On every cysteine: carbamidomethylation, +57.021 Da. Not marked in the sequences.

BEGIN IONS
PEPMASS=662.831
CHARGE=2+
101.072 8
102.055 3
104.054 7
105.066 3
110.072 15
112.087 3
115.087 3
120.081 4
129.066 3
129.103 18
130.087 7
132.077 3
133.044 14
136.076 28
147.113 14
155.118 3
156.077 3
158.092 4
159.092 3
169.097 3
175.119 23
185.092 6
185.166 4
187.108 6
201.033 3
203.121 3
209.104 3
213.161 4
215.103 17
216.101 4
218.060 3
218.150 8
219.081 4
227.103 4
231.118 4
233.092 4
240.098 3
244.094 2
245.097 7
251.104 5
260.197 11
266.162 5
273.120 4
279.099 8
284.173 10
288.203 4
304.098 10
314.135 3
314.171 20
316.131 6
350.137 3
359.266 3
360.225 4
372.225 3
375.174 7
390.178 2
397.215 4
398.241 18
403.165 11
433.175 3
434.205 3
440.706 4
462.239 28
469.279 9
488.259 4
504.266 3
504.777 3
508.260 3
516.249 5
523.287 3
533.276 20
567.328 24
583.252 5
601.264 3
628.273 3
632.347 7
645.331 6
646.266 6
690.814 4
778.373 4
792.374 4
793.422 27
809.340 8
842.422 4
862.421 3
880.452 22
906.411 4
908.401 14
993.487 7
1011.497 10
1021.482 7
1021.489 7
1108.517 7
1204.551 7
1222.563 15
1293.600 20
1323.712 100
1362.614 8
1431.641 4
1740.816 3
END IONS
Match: VDVMSPEPSVHK
Match confidence: very strong
PTMs: none
Formula: C57H93N15O19S
Calculated mass: 1323.6493 Da
Intensity explained: 27%
Bond coverage: 7 of 11
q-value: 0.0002
Protein: uroporphyrinogen-III C-methyltransferase (nasF, A0ABY3Z3L2)
Location: 499-510
Protein's organism: Streptomyces rimosus
Peak assignments:
102.06 → imm E
104.05 → imm M
110.07 → imm H
129.10 → y1-H2O
130.09 → y1-NH3
147.11 → y1
187.11 → a2
215.10 → b2
266.16 → y2-H2O
284.17 → y2
314.14 → internal SPE
314.17 → b3
316.13 → internal MSP
397.22 → y7²⁺
433.18 → internal DVMS
567.33 → y5
793.42 → y7
880.45 → y8
993.49 → y9-H2O
1011.50 → y9

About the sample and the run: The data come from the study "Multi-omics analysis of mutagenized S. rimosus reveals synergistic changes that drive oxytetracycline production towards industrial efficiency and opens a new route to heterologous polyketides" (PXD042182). This sample is of Streptomyces rimosus subsp. rimosus origin. The sample: material: cells. Protein digestion was performed with trypsin. The instrument used was Q Exactive HF. The software merged each recognised isotope cluster into one peak at charge 1.